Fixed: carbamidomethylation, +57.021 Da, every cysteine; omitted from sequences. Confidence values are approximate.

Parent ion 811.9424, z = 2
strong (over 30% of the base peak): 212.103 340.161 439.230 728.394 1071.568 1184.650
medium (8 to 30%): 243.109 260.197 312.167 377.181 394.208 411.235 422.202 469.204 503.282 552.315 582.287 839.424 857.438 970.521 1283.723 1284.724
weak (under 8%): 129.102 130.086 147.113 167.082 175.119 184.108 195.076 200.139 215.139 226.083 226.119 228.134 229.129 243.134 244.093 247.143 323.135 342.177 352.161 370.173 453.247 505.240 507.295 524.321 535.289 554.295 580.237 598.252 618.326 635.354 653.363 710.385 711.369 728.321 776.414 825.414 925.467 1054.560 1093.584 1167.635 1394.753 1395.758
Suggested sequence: PNQVLTIEPQNELK (99%)
Elemental formula: C71H119N19O24 | Calculated mass: 1621.8675 Da | Error: +1.7 ppm | Cleavages seen: 10 of 13 | Measured neutral mass: 1621.870 Da
Annotated peaks: y1-18 at 129.102, y1-17 at 130.086, y1 at 147.113, a2 at 184.108, b2-17 at 195.076, internal QV-28 at 200.139, b2 at 212.103, internal LT at 215.139, internal NE-18 at 226.083, internal PQ at 226.119, internal QV at 228.134, internal NQ at 243.109, internal IE at 243.134, internal NE at 244.093, y2 at 260.197, a3 at 312.167, b3-17 at 323.135, b3 at 340.161, internal NQV at 342.177, a4 at 411.235, b4-17 at 422.202, b4 at 439.230, internal EPQN at 469.204, y4 at 503.282, a5 at 524.321, b5-17 at 535.289, b5 at 552.315, internal PQNEL at 582.287, b6-18 at 635.354, b6 at 653.363, y6-18 at 710.385, y6-17 at 711.369, y6 at 728.394, y7-18 at 839.424, y7 at 857.438, y8 at 970.521, y9 at 1071.568, y10-17 at 1167.635, y10 at 1184.650, y11 at 1283.723, y11 iso1 at 1284.724, y12-17 at 1394.753, y12-17 iso1 at 1395.758

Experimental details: Cleaved with trypsin. The instrument was Orbitrap Fusion.